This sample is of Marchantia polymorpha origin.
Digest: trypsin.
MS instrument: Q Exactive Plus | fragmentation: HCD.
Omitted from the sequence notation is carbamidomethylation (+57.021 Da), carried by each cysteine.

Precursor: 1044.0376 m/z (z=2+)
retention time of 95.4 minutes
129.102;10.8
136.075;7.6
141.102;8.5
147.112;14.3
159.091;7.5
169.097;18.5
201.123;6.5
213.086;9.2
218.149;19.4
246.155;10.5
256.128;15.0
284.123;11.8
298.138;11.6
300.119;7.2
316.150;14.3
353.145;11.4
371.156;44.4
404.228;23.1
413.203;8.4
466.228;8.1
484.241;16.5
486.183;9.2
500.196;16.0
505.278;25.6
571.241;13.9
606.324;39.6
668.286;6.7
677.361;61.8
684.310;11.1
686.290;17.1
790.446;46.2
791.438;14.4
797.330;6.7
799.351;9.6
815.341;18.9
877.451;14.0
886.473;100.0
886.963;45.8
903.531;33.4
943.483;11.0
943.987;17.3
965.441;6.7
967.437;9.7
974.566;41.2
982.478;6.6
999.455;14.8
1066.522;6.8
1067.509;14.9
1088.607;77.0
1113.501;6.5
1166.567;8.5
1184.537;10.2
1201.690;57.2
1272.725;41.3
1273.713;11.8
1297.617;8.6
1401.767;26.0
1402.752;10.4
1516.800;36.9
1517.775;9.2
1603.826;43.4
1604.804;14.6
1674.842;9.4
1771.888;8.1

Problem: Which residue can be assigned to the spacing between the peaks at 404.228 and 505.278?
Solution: Observed 101.050, residue mass 101.048, matched to threonine (T).

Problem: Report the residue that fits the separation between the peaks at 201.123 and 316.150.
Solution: The gap is 115.027, which matches aspartate (D), residue mass 115.027.

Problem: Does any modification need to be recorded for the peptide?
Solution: None to report.

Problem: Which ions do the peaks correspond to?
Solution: 147.112 = y(1); 218.149 = y(2); 404.228 = y(3); 505.278 = y(4); 606.324 = y(5); 677.361 = y(6); 790.446 = y(7); 903.531 = y(8); 974.566 = y(9); 1088.607 = y(10); 1201.690 = y(11); 1272.725 = y(12); 1401.767 = y(13); 1516.800 = y(14); 1603.826 = y(15); 886.473 = y(17)(2+); 943.987 = y(18)(2+); 201.123 = b(2); 316.150 = b(3); 413.203 = b(4); 484.241 = b(5); 686.290 = b(7); 815.341 = b(8); 999.455 = b(10); 1113.501 = b(11); 1184.537 = b(12); 1297.617 = b(13); 129.102 = y(1)-H2O; 877.451 = y(17)-H2O(2+); 298.138 = b(3)-H2O; 466.228 = b(5)-H2O; 668.286 = b(7)-H2O; 797.330 = b(8)-H2O; 141.102 = int. PA-CO; 169.097 = int. PA; 213.086 = int. DP; 256.128 = int. PAS; 284.123 = int. DPA; 300.119 = int. SDP; 371.156 = int. SDPA; 500.196 = int. PASDE; 159.091 = immonium W

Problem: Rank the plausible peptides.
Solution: LSDPASDEALNALLATTWAK
P(correct): 99%

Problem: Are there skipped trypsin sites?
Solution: None.